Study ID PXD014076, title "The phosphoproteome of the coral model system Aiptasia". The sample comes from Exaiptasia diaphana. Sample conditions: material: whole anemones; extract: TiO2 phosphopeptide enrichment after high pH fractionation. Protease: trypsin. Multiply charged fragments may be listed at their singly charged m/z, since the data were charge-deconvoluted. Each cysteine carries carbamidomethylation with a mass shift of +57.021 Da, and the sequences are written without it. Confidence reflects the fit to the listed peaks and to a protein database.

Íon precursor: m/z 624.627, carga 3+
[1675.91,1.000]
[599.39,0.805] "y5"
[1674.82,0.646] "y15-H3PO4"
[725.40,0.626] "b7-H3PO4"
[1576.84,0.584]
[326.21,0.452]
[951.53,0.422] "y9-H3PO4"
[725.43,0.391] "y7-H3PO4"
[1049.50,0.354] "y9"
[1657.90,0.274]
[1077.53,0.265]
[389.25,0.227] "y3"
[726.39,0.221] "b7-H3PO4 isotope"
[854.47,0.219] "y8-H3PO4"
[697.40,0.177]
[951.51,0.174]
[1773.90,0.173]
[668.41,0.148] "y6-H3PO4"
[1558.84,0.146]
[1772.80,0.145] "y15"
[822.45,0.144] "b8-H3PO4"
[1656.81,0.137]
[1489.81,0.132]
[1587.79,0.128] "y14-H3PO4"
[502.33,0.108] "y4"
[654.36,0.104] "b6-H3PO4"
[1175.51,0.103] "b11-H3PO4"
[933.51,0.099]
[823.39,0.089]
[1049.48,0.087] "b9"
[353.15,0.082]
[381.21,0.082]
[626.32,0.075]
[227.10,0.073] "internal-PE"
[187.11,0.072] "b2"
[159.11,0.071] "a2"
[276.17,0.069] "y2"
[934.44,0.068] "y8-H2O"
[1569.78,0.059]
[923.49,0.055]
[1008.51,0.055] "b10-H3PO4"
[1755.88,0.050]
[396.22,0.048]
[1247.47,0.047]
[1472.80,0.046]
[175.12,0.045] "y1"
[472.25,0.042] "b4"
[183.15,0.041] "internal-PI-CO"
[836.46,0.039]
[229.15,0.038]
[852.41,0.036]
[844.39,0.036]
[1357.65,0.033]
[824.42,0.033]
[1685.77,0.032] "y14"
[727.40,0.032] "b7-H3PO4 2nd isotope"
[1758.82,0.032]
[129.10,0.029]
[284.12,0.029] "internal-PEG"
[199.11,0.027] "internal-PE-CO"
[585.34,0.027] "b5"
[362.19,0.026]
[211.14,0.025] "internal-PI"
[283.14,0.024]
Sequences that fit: {"VSERLS[Phospho]APEGS[Phospho]PILTR": 0.99}
Modifications: phosphorylation on S6 and phosphorylation on S11 | Chemical formula: C73H128N22O31P2 | Theoretical neutral mass: 1870.8591 Da | Share of listed intensity explained: 55% | From protein: G-protein coupled receptors family 3 profile domain-containing protein (A0A913XEA7) | Measured neutral mass: 1870.859 Da | Order taken from the database: E3-R4, S6-A7, P8-E9, G10-S11